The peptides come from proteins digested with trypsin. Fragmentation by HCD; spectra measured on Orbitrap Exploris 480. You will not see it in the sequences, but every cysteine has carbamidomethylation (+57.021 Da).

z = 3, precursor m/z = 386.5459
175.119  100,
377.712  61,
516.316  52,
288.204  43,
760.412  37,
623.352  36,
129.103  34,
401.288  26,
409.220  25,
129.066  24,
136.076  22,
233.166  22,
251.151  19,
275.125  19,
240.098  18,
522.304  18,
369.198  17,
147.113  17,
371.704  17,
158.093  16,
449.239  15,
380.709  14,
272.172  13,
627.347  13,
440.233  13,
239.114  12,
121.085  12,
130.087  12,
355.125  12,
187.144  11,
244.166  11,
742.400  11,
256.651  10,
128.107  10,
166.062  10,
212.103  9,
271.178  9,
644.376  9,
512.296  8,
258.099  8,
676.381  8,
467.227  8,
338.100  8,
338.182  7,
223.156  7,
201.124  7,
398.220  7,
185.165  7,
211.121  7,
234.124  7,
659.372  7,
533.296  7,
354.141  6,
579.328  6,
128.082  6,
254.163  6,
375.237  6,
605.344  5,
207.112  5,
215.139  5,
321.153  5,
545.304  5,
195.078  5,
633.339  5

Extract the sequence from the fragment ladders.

Converting the precursor at m/z 386.5459 (3+) to neutral mass gives 1156.616 Da.

y ladder, starting at 19.018 for water plus a proton, read from the C-terminus:
y1 175.119: +156.101 = R
y2 338.182: +163.063 = Y
y3 409.220: +71.038 = A
y4 522.304: +113.084 = L/I
y5 623.352: +101.048 = T
y6 760.412: +137.060 = H
How far from the last y ion to MH+? 397.21 = residues left unassigned

From these steps alone: [gap 397.21]HTLAYR. I and L are not distinguished.

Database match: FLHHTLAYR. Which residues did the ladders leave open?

397.21: FLH, 397.211 by calculation
The peptide's calculated mass is 1156.614 Da.

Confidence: 0.99
Identified fragments:
ion	m/z
Y immonium	136.076
y1-NH3	158.093
y1	175.119
a2	233.166
y2-NH3	321.153
y2	338.182
y6-H2O²⁺	371.704
y6²⁺	380.709
b3	398.220
y3	409.220
y7-H2O²⁺	440.233
y7²⁺	449.239
y4	522.304
y5-H2O	605.344
y5	623.352
y6-H2O	742.400
y6	760.412